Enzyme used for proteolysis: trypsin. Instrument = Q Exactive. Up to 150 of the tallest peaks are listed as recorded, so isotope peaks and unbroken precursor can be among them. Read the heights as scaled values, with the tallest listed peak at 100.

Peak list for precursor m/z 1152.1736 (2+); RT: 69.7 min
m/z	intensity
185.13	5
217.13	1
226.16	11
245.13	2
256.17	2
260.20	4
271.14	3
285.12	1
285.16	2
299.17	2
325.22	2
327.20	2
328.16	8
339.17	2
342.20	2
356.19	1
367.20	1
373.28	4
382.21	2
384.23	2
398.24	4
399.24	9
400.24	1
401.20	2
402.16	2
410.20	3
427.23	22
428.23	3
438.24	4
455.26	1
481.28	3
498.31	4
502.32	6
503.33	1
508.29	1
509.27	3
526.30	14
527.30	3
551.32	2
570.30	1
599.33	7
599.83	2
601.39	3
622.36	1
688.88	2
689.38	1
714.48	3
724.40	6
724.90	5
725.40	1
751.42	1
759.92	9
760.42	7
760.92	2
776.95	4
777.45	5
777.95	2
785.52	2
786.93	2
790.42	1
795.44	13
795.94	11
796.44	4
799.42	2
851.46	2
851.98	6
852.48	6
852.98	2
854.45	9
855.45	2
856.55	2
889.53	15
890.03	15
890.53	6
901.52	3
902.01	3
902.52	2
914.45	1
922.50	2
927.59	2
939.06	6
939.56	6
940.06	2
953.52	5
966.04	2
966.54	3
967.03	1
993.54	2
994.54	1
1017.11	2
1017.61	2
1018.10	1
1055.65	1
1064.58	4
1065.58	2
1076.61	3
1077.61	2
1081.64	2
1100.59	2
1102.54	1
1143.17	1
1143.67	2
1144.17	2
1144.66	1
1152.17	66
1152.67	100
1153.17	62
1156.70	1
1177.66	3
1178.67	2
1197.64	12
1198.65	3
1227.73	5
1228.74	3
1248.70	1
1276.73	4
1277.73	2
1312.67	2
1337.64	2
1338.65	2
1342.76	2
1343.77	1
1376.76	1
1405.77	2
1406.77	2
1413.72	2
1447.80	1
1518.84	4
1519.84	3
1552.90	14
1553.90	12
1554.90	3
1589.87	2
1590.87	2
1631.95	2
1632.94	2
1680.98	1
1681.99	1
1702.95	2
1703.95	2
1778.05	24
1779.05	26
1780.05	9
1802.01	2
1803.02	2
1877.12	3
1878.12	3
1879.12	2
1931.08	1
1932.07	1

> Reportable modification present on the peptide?
No reportable modification.

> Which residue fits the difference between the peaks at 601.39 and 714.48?
Gap 113.09: leucine or isoleucine (L/I), residue mass 113.08.

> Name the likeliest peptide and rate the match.
AAQGVVPKPLDATQAAALVELLK
Chance of being right: 0.99

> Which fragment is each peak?
185.13 is internal AL, 226.16 is internal PK, 256.17 is internal GVV, 260.20 is y2, 271.14 is b3, 285.16 is internal QGV, 325.22 is internal VPK, 327.20 is internal AAAL, 328.16 is b4, 342.20 is internal LVE, 356.19 is internal AQGV, 373.28 is y3, 384.23 is internal QGVV, 399.24 is a5, 400.24 is a5+i, 401.20 is internal LDAT, 410.20 is b5-NH3, 427.23 is b5, 428.23 is b5+i, 498.31 is a6, 502.32 is y4, 503.33 is y4+i, 508.29 is b6-H2O, 509.27 is b6-NH3, 526.30 is b6, 527.30 is b6+i, 551.32 is internal PKPLD, 601.39 is y5, 622.36 is internal PKPLDA, 688.88 is b14²⁺, 689.38 is b14²⁺+i, 714.48 is y6, 724.40 is b15²⁺, 724.90 is b15²⁺+i, 725.40 is b15²⁺+2i, 759.92 is b16²⁺, 760.42 is b16²⁺+i, 760.92 is b16²⁺+2i, 776.95 is y15²⁺, 777.45 is y15²⁺+i, 777.95 is y15²⁺+2i, 785.52 is y7, 786.93 is b17-NH3²⁺, 795.44 is b17²⁺, 795.94 is b17²⁺+i, 796.44 is b17²⁺+2i, 851.98 is b18²⁺, 852.48 is b18²⁺+i, 852.98 is b18²⁺+2i, 856.55 is y8, 889.53 is y17²⁺, 890.03 is y17²⁺+i, 890.53 is y17²⁺+2i, 901.52 is b19²⁺, 902.01 is b19²⁺+i, 902.52 is b19²⁺+2i, 927.59 is y9, 939.06 is y18²⁺, 939.56 is y18²⁺+i, 940.06 is y18²⁺+2i, 966.04 is b20²⁺, 966.54 is b20²⁺+i, 967.03 is b20²⁺+2i, 1017.11 is y20²⁺, 1017.61 is y20²⁺+i, 1018.10 is y20²⁺+2i, 1055.65 is y10, 1076.61 is b11, 1077.61 is b11+i, 1143.17 is precursor-H2O²⁺, 1143.67 is precursor-H2O²⁺+i, 1144.17 is precursor-H2O²⁺+2i, 1144.66 is precursor-H2O²⁺+3i, 1152.17 is precursor²⁺, 1152.67 is precursor²⁺+i, 1153.17 is precursor²⁺+2i, 1156.70 is y11, 1227.73 is y12, 1228.74 is y12+i, 1248.70 is b13, 1342.76 is y13, 1343.77 is y13+i, 1376.76 is b14, 1447.80 is b15, 1552.90 is y15, 1553.90 is y15+i, 1554.90 is y15+2i, 1589.87 is b17, 1590.87 is b17+i, 1680.98 is y16, 1681.99 is y16+i, 1702.95 is b18, 1703.95 is b18+i, 1778.05 is y17, 1779.05 is y17+i, 1780.05 is y17+2i, 1802.01 is b19, 1803.02 is b19+i, 1877.12 is y18, 1878.12 is y18+i, 1879.12 is y18+2i, 1931.08 is b20, 1932.07 is b20+i

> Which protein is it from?
Aconitate hydratase B (acnB, A0A6L9JHQ3), residues 13 to 35.